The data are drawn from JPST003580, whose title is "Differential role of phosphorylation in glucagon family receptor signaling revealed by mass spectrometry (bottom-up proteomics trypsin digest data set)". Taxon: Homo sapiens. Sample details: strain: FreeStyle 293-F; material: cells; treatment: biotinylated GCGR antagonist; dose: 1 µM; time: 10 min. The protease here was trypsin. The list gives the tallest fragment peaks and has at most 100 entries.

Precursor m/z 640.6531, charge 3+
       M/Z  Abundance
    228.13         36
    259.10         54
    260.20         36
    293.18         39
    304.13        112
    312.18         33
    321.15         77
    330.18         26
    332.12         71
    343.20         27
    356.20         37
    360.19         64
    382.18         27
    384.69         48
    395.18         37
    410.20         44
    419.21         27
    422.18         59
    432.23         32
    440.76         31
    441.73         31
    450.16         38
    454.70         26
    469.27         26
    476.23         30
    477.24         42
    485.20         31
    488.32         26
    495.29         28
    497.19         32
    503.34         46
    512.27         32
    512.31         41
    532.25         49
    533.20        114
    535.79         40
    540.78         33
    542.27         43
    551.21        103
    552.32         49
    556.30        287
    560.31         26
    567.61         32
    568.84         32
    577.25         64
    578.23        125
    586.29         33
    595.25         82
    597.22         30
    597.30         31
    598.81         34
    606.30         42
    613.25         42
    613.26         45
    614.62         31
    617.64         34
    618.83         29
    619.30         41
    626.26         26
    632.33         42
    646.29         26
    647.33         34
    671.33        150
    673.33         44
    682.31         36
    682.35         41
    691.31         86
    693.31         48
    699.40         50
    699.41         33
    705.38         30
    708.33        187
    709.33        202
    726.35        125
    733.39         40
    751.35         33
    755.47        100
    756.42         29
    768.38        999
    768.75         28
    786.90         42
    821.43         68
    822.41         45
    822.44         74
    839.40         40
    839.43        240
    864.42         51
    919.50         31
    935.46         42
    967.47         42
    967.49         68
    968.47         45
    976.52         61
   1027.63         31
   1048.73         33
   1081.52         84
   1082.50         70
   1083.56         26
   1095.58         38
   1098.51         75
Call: (+57.02)-QYYTLLNQAPDMLHR (confidence 0.70)
Observed mass: 1918.937 Da
Explained peaks: y2 (312.18) | y4 (556.30) | y5 (671.33) | y6 (768.38) | y6++ (384.69) | y8 (967.47) | b4 (613.26) | b5 (726.35) | b6 (839.43) | b8 (1081.52) | y6-NH3 (751.35) | y9-H2O++ (532.25) | b2-NH3 (332.12) | b4-H2O (595.25) | b5-H2O (708.33) | b6-H2O (821.43) | b6-NH3 (822.41) | b7-H2O (935.46) | b14-H2O++ (864.42) | a2 (321.15) | y8 isotope (968.47)